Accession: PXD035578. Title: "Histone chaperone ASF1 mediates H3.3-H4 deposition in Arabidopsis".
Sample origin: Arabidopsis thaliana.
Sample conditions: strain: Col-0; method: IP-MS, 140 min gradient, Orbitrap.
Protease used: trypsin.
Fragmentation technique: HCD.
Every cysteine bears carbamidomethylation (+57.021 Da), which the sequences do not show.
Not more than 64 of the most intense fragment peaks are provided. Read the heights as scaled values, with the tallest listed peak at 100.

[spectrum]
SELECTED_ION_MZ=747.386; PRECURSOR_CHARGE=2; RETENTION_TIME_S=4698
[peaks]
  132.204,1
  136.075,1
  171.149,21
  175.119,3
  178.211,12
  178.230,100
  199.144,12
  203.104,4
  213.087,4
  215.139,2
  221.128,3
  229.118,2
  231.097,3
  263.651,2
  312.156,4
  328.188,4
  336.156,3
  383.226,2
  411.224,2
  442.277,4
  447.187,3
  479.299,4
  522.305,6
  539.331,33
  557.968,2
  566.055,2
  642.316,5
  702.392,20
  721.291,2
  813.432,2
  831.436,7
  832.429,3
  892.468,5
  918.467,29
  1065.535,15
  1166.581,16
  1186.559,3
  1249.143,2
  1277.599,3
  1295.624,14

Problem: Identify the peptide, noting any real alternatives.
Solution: {"VVETFSEYPPLGR": "99%"}

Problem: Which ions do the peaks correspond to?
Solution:
136.075  Y immonium
171.149  a2
175.119  y1
199.144  b2
203.104  internal ET-28
213.087  internal ET-18
229.118  internal VE
231.097  internal ET
328.188  b3
336.156  internal TFS
411.224  b4-18
442.277  y4
522.305  y5-17
539.331  y5
702.392  y6
813.432  y7-18
831.436  y7
918.467  y8
1065.535  y9
1166.581  y10
1295.624  y11

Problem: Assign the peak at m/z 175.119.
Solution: The signal at m/z 175.119 is annotated y1: the last residue (R), charge 1+.